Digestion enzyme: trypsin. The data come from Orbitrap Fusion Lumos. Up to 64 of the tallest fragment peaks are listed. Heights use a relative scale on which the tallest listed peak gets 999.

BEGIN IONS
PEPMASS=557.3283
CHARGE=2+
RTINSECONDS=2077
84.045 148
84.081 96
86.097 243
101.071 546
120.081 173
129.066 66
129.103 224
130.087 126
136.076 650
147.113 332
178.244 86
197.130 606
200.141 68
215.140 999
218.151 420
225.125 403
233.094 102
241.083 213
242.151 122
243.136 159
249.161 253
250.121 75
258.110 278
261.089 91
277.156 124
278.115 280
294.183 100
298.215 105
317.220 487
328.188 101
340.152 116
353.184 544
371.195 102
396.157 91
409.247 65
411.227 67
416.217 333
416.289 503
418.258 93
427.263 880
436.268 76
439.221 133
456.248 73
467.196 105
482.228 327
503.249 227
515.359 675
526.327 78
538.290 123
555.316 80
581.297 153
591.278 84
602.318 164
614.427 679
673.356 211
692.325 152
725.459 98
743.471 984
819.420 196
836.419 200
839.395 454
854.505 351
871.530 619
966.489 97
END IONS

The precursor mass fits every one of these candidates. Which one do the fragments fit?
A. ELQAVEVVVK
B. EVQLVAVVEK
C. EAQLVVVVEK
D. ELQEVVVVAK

(D)
In terms of matched b and y ions, the counts are 6 for A, 1 for B, 1 for C and 11 for D.

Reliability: confident
Interpreted peaks:
84.045,Imm-E-H2O
84.081,Imm-K-NH3
86.097,Imm-L/I
101.071,Imm-Q
129.103,y1-H2O+
130.087,y1-NH3+
147.113,y1+
200.141,y2-H2O+
215.140,a2+
218.151,y2+
225.125,b2-H2O+
242.151,int LQ
243.136,b2+
258.110,int QE
298.215,int VVV
317.220,y3+
328.188,int EVV
353.184,b3-H2O+
371.195,b3+
416.289,y4+
427.263,y8-H2O++
436.268,y8++
456.248,int QEVV
482.228,b4-H2O+
515.359,y5+
581.297,b5-H2O+
614.427,y6+
725.459,y7-H2O+
743.471,y7+
854.505,y8-NH3+
871.530,y8+